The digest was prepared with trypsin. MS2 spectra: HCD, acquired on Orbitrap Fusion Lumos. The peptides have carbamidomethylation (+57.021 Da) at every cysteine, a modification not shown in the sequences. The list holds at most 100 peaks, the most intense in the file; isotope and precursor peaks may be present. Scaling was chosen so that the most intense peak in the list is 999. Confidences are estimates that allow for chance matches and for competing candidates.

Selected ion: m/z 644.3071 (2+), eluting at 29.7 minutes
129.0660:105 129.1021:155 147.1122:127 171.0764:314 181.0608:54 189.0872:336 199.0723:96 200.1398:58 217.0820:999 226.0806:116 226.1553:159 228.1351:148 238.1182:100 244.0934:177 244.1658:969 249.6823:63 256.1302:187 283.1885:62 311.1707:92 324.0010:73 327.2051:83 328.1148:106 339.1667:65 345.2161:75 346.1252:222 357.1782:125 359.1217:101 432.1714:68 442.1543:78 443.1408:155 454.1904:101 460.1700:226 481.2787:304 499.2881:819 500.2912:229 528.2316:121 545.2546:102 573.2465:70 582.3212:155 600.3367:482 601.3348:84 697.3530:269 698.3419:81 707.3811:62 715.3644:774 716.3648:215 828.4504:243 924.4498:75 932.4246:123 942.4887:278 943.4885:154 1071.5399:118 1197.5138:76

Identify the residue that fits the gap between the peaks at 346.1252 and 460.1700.
A difference of 114.0448 is observed; it matches asparagine (N), residue mass 114.0429.

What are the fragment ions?
129.1021 y1-H2O | 147.1122 y1 | 189.0872 a2 | 199.0723 b2-H2O | 200.1398 int. NI-CO | 217.0820 b2 | 226.0806 int. EN-H2O | 226.1553 y2-H2O | 228.1351 int. NI | 238.1182 int. TPG-H2O | 244.0934 int. EN | 244.1658 y2 | 256.1302 int. TPG | 327.2051 y3-H2O | 328.1148 b3-H2O | 339.1667 int. ENI-H2O | 345.2161 y3 | 346.1252 b3 | 357.1782 int. ENI | 359.1217 int. DEN | 432.1714 a4 | 442.1543 b4-H2O | 443.1408 b4-NH3 | 460.1700 b4 | 481.2787 y5-H2O | 499.2881 y5 | 500.2912 y5 isotope | 545.2546 a5 | 573.2465 b5 | 582.3212 y6-H2O | 600.3367 y6 | 601.3348 y6 isotope | 697.3530 y7-H2O | 698.3419 y7-NH3 | 715.3644 y7 | 716.3648 y7 isotope | 828.4504 y8 | 942.4887 y9 | 943.4885 y9 isotope | 1071.5399 y10

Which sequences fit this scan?
TDENIDTPGTPK (0.99)